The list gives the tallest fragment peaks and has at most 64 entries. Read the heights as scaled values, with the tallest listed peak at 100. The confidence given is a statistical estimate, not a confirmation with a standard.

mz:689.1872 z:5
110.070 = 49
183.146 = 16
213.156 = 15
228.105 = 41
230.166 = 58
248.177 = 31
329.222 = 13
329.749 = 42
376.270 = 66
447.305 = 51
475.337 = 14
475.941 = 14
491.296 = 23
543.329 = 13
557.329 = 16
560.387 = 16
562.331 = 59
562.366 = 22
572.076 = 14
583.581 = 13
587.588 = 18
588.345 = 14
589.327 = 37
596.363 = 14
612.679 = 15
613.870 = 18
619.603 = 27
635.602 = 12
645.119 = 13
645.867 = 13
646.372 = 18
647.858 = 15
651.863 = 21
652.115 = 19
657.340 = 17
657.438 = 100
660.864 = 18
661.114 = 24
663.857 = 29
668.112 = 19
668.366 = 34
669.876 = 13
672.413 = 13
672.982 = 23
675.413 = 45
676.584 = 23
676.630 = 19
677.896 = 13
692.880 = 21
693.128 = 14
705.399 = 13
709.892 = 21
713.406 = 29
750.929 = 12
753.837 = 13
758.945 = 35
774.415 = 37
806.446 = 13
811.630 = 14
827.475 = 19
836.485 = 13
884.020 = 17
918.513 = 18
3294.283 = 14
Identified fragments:
| m/z | ion |
|---|---|
| 376.270 | y1 +K[TMT6plex] |
| 491.296 | y2 +D |
| 562.331 | y3 +A |
| 675.413 | y4 +I |
| 758.945 | y9++ |
| 827.475 | y10++ +H |
| 884.020 | y11++ +L |
| 589.327 | b6++ |
| 645.867 | b7++ +I |
| 709.892 | b8++ +Q |
| 774.415 | b9++ +E |
| 110.070 | Imm-H |
| 230.166 | cleaved tag |
| 646.372 | b7++ M+1 |
Possible sequences:
#1 [TMT6plex]-K[TMT6plex]VM[Oxidation]SQEIQEQLHK[TMT6plex]QQEVIADK[TMT6plex], probability 99%
Chemical formula: C139[13C]16H261N35[15N]4O45S; Calculated mass: 3440.9473 Da; Bond coverage: 11 of 20; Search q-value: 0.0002; Source protein: Cytoplasmic dynein 1 heavy chain 1 (Dync1h1, Q9JHU4); Location: 3252-3272; Species: Mus musculus

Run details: This sample is of Mus musculus origin. Conditions of this sample: run type: fraction series; material: striatum; mixed conditions: vehicle + L-dopa and sitagliptin + L-dopa; fraction: fraction 03. Digest: trypsin. Measured on Orbitrap Exploris 240 (HCD).